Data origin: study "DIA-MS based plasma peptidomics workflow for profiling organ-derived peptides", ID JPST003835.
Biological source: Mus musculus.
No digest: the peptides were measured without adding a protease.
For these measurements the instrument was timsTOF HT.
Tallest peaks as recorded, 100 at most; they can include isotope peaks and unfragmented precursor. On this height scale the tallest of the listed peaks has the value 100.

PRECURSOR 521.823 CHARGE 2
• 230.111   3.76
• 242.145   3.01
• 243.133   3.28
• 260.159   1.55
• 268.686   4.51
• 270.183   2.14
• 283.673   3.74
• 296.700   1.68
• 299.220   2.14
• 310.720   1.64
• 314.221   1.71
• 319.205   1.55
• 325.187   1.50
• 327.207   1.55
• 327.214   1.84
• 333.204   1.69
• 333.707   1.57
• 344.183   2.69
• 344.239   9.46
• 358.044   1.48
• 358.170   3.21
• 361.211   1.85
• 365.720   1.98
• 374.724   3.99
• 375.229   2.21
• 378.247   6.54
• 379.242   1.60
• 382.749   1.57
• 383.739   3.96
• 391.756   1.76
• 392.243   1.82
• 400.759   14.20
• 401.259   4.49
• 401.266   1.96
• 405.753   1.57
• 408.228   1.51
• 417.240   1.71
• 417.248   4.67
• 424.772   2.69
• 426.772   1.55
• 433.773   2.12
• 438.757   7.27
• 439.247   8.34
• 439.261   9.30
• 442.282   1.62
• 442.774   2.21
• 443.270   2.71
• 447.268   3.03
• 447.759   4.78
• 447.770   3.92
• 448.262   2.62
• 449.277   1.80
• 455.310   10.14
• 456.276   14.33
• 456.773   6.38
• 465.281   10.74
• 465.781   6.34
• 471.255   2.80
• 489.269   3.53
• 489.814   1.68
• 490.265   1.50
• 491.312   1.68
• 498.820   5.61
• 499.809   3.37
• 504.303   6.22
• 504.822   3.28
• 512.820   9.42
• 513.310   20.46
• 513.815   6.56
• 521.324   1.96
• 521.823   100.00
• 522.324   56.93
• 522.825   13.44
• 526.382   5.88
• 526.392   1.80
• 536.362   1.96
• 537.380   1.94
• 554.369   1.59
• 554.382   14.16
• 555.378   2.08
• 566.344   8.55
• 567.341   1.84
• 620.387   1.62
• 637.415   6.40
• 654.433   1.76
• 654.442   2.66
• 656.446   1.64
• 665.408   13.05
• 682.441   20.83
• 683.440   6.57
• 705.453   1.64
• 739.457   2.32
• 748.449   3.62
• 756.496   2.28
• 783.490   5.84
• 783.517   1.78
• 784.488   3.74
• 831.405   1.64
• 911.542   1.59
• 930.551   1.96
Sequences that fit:
1. RGLKVQTQL (near certain)
Modified residues: none
Theoretical neutral mass: 1041.6295 Da
Intensity explained: 61%
Bond coverage: 6 of 8
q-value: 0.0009
Order taken from the database: R1-L3
Peaks accounted for: 260.159 y2, 361.211 y3, 489.269 y4, 327.214 b3, 455.310 b4, 554.382 b5, 682.441 b6, 783.490 b7, 392.243 b7++, 911.542 b8, 456.276 b8++, 243.133 y2-NH3, 344.183 y3-NH3, 471.255 y4-H2O, 536.362 b5-H2O, 268.686 b5-H2O++, 665.408 b6-NH3, 333.204 b6-NH3++, 383.739 b7-NH3++, 447.268 b8-H2O++, 447.759 b8-NH3++, 299.220 a3, 526.382 a5, 654.442 a6, 512.820 precursor-H2O++, 513.310 precursor-NH3++, 521.823 precursor++, 358.170 int. QTQ, 448.262 b8-NH3++ isotope, 513.815 precursor-NH3++ isotope, 522.324 precursor++ isotope, 522.825 precursor++ 2nd isotope, 683.440 b6 isotope, 784.488 b7 isotope